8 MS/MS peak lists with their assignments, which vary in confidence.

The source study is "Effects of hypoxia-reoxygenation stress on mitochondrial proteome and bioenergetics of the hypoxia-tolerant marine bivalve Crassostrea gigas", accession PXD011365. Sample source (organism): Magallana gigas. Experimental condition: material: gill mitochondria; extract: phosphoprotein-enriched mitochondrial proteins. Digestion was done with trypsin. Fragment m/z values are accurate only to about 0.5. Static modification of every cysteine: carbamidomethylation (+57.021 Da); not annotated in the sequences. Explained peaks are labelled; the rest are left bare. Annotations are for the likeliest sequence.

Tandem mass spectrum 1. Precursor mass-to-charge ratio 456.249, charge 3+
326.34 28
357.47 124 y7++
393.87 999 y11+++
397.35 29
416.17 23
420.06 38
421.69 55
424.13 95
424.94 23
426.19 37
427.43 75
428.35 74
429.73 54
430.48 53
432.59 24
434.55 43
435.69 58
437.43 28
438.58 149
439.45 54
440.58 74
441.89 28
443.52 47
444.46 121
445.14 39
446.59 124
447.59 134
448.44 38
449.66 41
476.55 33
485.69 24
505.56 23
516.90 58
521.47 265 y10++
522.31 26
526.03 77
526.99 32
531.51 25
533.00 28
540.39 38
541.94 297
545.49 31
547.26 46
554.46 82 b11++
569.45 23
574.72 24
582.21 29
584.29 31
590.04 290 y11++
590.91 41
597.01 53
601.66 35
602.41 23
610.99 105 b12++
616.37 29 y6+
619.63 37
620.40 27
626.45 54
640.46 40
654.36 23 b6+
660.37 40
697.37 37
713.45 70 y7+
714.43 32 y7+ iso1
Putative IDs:
1) STHAEKPGEGILK	99%
Matched intensity: 42% | Bond coverage: 6 of 12 | Observed mass: 1365.725 Da

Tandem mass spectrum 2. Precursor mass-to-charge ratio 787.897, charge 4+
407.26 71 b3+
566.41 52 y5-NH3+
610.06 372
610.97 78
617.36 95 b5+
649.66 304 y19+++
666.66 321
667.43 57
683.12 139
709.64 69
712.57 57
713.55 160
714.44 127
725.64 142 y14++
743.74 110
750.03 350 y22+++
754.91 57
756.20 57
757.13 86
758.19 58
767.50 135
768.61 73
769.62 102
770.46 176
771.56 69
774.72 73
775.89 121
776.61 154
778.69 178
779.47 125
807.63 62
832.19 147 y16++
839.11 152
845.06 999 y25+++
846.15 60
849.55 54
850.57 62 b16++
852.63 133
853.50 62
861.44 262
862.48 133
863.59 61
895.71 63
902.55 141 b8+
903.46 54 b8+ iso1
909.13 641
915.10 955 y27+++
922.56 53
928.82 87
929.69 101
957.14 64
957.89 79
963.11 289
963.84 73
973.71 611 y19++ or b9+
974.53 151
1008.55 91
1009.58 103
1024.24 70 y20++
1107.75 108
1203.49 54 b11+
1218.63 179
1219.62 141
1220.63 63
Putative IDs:
1) DYQPLPGMAETPSVNVPGVVSTVVQDSPHK	90%
Matched intensity: 40% | Bond coverage: 7 of 29 | Observed mass: 3147.559 Da

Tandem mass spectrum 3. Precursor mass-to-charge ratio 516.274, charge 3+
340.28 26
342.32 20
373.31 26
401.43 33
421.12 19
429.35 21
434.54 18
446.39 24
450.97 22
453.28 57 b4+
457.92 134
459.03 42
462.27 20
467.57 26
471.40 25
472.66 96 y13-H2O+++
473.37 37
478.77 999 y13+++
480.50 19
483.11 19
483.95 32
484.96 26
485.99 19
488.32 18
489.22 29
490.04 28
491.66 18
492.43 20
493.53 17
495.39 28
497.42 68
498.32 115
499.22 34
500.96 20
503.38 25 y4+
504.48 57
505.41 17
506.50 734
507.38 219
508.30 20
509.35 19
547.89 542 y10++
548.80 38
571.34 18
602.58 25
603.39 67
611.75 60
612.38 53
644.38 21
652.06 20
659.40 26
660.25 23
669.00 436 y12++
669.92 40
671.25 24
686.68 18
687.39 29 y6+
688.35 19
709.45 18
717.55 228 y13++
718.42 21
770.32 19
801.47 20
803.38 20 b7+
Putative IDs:
1) LPNQPRPGPSQAER	99%
Matched intensity: 48% | Bond coverage: 6 of 13 | Observed mass: 1545.800 Da

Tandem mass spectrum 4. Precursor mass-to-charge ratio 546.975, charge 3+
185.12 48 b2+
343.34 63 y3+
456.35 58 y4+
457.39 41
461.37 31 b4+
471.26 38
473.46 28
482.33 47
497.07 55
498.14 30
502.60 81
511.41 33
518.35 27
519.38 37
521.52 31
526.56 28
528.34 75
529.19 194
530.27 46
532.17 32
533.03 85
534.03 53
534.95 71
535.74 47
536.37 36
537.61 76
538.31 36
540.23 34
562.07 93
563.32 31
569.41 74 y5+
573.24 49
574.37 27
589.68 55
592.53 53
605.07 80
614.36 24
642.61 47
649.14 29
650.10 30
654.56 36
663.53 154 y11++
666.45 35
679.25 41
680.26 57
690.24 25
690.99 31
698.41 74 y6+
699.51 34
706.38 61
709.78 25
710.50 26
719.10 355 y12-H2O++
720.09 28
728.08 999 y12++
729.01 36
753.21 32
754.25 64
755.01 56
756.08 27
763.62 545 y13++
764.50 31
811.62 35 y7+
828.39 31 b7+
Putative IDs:
1) LAEFHTELELLPVK	99%
Matched intensity: 50% | Bond coverage: 9 of 13 | Observed mass: 1637.903 Da

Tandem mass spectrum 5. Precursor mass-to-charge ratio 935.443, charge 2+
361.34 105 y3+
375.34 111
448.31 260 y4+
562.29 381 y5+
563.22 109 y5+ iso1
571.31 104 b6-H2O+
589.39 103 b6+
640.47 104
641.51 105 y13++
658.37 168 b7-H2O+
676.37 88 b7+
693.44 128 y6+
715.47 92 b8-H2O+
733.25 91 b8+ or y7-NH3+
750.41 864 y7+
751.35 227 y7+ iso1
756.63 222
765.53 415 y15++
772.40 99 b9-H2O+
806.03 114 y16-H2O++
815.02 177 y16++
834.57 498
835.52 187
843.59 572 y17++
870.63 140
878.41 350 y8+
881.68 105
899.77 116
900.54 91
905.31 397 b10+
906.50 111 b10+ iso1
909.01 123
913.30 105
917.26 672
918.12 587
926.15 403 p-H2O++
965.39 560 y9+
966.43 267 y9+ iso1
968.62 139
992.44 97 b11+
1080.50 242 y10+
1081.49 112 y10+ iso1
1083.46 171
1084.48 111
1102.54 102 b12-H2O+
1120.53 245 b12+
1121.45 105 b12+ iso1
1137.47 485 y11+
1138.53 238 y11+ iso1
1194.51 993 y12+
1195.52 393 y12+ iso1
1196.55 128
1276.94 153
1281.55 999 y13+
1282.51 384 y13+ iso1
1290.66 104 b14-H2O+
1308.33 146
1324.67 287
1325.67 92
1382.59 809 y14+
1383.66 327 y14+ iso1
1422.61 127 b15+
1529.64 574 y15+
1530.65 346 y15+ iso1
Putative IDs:
1) AIGVFTSGGDSQGMNSSVR	99%
Matched intensity: 75% | Bond coverage: 15 of 18 | Observed mass: 1868.871 Da

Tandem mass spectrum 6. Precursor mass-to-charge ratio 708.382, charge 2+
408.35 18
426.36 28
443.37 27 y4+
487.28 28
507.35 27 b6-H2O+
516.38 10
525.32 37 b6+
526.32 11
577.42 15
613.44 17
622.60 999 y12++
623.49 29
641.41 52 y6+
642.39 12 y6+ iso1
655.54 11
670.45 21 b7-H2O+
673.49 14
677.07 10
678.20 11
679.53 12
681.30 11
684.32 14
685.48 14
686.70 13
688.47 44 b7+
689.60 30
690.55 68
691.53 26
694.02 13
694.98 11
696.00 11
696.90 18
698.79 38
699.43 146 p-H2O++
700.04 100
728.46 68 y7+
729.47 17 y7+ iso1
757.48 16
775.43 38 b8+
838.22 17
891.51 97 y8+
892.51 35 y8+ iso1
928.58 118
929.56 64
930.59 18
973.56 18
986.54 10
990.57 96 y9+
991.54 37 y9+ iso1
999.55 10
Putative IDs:
1) ATPGVVYSPTPQAK	90%
Matched intensity: 67% | Bond coverage: 6 of 13 | Observed mass: 1414.749 Da

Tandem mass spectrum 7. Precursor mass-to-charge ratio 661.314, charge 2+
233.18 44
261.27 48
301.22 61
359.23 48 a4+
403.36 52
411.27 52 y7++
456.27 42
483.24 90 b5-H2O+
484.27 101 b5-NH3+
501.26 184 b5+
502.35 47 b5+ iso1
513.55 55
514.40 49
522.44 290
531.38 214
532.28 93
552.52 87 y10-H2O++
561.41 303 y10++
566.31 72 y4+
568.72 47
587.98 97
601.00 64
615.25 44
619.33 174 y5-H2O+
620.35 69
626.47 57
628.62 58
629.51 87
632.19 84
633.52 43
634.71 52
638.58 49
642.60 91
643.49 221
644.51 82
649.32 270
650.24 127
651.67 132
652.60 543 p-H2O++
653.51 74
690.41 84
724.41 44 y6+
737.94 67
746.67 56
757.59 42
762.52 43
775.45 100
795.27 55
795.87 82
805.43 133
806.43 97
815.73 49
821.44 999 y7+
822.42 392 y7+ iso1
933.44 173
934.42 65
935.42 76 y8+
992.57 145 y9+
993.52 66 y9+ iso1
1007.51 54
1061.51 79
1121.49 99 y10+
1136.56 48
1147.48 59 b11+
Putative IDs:
1) SIEGNPSAM(ox)MIR	55%
2) SIEGNPSAMM(ox)IR	45%
The fragments leave the site open.
Observed mass: 1320.613 Da

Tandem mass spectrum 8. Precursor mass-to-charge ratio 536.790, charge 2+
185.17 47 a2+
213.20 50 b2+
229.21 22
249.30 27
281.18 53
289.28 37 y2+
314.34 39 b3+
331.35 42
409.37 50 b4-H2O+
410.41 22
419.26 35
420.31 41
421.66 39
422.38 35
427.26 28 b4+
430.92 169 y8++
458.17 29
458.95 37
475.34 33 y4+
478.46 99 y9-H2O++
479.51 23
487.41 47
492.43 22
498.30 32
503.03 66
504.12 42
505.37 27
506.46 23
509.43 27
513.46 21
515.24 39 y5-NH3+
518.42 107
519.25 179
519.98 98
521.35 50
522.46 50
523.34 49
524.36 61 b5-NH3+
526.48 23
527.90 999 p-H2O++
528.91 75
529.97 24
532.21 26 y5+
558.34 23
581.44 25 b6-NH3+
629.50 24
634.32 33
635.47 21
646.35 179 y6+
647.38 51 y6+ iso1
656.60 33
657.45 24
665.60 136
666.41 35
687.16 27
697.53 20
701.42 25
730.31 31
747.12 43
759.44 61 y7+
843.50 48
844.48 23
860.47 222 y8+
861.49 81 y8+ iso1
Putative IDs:
1) VLTLNGGENR	99%
Matched intensity: 55% | Bond coverage: 6 of 9 | Observed mass: 1071.565 Da